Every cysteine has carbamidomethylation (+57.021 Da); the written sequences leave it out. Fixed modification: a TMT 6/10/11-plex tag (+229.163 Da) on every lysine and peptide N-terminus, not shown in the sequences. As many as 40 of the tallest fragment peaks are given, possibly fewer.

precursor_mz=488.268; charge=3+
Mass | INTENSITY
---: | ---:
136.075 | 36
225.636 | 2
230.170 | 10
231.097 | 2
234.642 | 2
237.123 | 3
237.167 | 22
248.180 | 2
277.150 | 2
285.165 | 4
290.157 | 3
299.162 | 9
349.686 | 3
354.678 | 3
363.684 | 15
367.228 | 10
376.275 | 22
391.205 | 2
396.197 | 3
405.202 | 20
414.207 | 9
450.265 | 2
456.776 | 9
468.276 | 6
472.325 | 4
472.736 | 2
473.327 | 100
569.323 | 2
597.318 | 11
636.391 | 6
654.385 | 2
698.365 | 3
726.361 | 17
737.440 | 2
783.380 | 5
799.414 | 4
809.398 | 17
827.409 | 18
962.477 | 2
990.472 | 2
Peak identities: Imm-Y (136.075), b2-H2O^2+ (225.636), cleaved tag (230.170), int(TE) (231.097), b2^2+ (234.642), y2^2+ (237.167), b3-H2O^2+ (290.157), b3^2+ (299.162), b4-H2O^2+ (354.678), b4^2+ (363.684), b1 (367.228), y1 (376.275), b5-H2O^2+ (405.202), b5^2+ (414.207), b2-H2O (450.265), b2 (468.276), y2 (473.327), a3 (569.323), b3 (597.318), y3 (636.391), a4 (698.365), b4 (726.361), y4 (737.440), a5 (799.414), b5-H2O (809.398), b5 (827.409), a6 (962.477), b6 (990.472)
Best candidate: HTEETYPK, confident
Mods: only the fixed ones
Chemical formula: C60[13C]8H105N13[15N]2O20
Explained intensity: 90%
Bonds covered: 7 of 7
Order not shown by the fragments: none

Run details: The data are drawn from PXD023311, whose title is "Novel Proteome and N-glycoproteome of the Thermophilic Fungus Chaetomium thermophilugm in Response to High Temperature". The sample was obtained from Thermochaetoides thermophila. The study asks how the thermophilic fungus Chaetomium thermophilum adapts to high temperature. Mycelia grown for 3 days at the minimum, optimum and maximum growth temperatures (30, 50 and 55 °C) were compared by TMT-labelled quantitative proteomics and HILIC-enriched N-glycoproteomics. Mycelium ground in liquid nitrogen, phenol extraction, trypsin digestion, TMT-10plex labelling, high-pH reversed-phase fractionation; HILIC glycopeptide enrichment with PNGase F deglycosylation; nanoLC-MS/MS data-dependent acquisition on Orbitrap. The sample: strain: CGMCC 3.17990; material: mycelium; medium: CCM medium; time: 3 days growth; temperature: 30, 50 and 55 °C mixed in one TMT set; fraction: 6. Proteins were digested with trypsin. Instrument: Q Exactive Plus (fragmentation by HCD).